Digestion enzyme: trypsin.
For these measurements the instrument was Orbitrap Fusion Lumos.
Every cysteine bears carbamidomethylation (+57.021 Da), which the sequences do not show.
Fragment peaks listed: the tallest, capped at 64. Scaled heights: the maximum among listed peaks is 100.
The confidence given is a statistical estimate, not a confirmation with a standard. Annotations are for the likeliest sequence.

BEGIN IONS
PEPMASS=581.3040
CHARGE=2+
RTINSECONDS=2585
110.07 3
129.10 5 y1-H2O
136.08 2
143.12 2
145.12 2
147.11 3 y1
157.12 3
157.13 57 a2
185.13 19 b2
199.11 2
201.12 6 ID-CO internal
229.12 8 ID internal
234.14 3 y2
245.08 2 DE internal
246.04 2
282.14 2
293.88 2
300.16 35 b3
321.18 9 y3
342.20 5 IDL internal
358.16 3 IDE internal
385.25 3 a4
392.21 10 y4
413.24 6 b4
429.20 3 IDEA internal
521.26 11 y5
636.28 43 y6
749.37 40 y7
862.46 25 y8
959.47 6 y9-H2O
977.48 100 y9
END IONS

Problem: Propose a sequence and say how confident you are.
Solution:
* AIDLIDEASSK (near certain)

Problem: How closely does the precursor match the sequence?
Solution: m/z calculated: 581.3035. Resulting error: +0.8 ppm.

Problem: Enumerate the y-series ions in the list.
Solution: y1, y2, y3, y4, y5, y6, y7, y8 and y9.

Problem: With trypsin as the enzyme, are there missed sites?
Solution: There are none.